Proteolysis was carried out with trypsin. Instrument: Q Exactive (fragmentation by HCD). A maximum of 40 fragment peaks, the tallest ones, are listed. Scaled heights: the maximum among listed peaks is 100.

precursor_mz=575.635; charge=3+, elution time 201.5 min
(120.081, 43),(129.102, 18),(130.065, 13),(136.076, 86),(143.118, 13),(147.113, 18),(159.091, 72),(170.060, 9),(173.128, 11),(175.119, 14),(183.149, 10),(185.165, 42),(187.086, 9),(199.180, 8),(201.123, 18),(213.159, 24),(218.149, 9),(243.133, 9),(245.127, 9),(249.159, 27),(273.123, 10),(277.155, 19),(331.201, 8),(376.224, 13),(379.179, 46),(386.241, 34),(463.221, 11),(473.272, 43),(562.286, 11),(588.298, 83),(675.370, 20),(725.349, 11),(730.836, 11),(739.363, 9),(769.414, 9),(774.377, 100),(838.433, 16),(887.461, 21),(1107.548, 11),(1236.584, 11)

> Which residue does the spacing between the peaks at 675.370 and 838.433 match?
The spacing of 163.063 matches tyrosine (Y), whose residue mass is 163.063.

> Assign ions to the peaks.
y1 +K: 147.113
y2 +A: 218.149
y4 +PA: 386.241
y5 +S: 473.272
y6 +D: 588.298
y7 +W: 774.377
y8 +L: 887.461
y10 +GY: 1107.548
y11 +E: 1236.584
b2 +VL: 213.159
b3 +Y: 376.224
b6 +LEG: 675.370
b7 +Y: 838.433
y1-18: 129.102
y2-17: 201.123
y7-17^2: 379.179
a2: 185.165
int. LE: 243.133
int. LY-28: 249.159
int. LY: 277.155
int. YLEG: 463.221
imm Y: 136.076
imm W: 159.091

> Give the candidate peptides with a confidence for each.
VLYLEGYLWDSPAAK
Posterior probability: 0.99

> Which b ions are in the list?
b2, b3, b6 and b7.

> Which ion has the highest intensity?
That peak, m/z 774.377, is y7: the last 7 residues (WDSPAAK), charge 1+.

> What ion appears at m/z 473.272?
The signal at m/z 473.272 corresponds to y5, namely the last 5 residues (SPAAK), charge 1+.